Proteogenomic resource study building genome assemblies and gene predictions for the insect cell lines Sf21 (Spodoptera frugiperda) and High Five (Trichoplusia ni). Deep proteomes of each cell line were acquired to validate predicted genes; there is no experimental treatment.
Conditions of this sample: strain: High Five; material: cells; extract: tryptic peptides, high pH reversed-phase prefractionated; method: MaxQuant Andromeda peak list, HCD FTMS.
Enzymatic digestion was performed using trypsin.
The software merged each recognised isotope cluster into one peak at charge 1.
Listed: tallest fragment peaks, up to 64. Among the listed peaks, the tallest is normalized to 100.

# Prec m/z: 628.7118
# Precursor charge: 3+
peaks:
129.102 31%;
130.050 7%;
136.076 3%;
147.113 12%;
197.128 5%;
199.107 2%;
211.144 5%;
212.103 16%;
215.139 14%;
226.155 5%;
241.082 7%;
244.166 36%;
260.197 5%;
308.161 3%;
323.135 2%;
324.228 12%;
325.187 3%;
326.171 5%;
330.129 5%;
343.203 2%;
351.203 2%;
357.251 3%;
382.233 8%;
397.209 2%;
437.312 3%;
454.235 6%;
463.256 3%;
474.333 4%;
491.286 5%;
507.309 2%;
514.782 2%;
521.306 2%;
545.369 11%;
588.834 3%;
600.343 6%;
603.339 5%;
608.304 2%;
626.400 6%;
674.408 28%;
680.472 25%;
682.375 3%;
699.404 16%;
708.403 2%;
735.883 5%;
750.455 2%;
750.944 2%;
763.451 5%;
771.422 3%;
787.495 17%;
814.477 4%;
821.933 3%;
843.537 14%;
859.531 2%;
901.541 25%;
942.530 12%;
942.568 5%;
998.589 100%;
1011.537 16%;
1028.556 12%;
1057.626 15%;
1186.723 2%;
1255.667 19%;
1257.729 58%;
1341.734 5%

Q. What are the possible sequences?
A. KQETLVKDVYPLLLPK
Posterior probability: 99%

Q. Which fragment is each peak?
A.
ion	m/z
y1-H2O	129.102
Imm-Y	136.076
y1	147.113
y2-H2O	226.155
y2	244.166
internal-PLL	324.228
y3	357.251
internal-PLLL	437.312
b8-NH3++	463.256
b9++	521.306
b5	600.343
y6	680.472
b6-NH3	682.375
b6	699.404
y7	843.537
b8	942.530
precursor++	942.568
y9	1057.626

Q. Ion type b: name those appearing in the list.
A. b5, b6, b8 and b9.

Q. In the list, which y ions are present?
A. y1, y2, y3, y6, y7 and y9.